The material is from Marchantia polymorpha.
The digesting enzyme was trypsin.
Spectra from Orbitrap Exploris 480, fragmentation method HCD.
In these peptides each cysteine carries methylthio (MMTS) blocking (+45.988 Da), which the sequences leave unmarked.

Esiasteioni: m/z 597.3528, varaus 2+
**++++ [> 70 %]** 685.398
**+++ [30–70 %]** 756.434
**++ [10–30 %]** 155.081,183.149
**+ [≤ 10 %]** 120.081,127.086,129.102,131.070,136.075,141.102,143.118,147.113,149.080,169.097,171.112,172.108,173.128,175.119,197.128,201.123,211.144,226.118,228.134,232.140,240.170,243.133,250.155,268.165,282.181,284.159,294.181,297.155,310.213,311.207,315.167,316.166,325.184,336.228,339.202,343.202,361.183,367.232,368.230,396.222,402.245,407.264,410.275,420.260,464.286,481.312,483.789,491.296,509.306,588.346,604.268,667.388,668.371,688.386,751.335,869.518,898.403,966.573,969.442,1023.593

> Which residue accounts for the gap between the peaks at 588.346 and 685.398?
Here the gap is 97.052, a match for proline (P) with its residue mass of 97.053.

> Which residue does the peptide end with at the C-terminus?
Arginine, i.e. R.

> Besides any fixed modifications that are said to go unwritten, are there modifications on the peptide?
None to report.

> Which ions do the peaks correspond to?
int. GP-CO (127.086) | int. AP-CO (141.102) | a2 (143.118) | int. GP (155.081) | int. AP (169.097) | b2 (171.112) | y1 (175.119) | int. PL-CO (183.149) | int. PL (211.144) | b3 (228.134) | int. LGP (268.165) | int. PLA (282.181) | int. PSV (284.159) | b4 (325.184) | int. GPLA (339.202) | y6++ (343.202) | y3 (402.245) | b5-H2O (420.260) | a6 (481.312) | y9++ (483.789) | b6-H2O (491.296) | b6 (509.306) | y5 (588.346) | y6-H2O (667.388) | y6-NH3 (668.371) | y6 (685.398) | y7 (756.434) | y8 (869.518) | y9 (966.573) | y10 (1023.593)

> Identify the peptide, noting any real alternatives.
  GLGPLAPSVVQR	almost certain